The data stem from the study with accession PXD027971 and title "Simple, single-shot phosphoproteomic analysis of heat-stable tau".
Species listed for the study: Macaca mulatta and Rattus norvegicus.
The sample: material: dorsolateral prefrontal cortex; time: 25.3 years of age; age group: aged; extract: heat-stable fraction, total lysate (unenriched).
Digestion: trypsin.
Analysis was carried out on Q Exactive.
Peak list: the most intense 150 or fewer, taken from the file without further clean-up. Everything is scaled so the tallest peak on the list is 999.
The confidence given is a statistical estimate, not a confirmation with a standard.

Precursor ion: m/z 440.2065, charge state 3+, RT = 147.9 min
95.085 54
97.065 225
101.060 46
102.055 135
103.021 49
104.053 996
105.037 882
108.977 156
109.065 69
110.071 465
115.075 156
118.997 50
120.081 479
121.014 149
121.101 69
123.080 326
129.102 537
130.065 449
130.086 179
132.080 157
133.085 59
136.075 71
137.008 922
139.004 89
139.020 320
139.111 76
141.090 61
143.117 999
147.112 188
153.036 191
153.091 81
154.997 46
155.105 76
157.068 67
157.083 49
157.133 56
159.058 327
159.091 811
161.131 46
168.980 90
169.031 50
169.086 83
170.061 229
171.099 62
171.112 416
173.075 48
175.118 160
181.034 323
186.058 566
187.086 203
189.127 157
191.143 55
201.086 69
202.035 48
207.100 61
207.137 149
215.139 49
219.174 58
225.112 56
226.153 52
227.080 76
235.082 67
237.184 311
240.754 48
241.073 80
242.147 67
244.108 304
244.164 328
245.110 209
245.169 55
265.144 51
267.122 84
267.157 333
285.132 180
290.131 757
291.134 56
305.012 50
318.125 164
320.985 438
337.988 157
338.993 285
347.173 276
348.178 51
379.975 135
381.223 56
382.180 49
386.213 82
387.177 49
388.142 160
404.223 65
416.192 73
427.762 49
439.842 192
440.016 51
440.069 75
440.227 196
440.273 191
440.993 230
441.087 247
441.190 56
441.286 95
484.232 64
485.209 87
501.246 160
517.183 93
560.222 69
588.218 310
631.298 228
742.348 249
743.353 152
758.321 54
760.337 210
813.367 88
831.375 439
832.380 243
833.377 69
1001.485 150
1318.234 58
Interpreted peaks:
y1 +K	147.112
y2 +P	244.164
y3 +C	347.173
y4 +H	484.232
y5 +F	631.298
y6 +E	760.337
y7 +A	831.375
y7^2+	416.192
y9 +GL	1001.485
y9^2+	501.246
b2 +MW	318.125
y1-H2O	129.102
y1-NH3	130.086
y2-H2O	226.153
y7-H2O	813.367
a2	290.131
int. GLA	242.147
int. FHC	388.142
int. AEFH	485.209
int. EFHC	517.183
imm E	102.055
imm M	104.053
imm H	110.071
imm F	120.081
imm W	159.091
y2 iso1	245.169
a2 iso1	291.134
y3 iso1	348.178
y7 iso1	832.380
y7 iso2	833.377
Putative peptide: MWGLAEFHCPK (99%)
Modified residues: none
Precursor mass error: -1.6 ppm
Order not fixed by the main ion series: M1-W2, G3-L4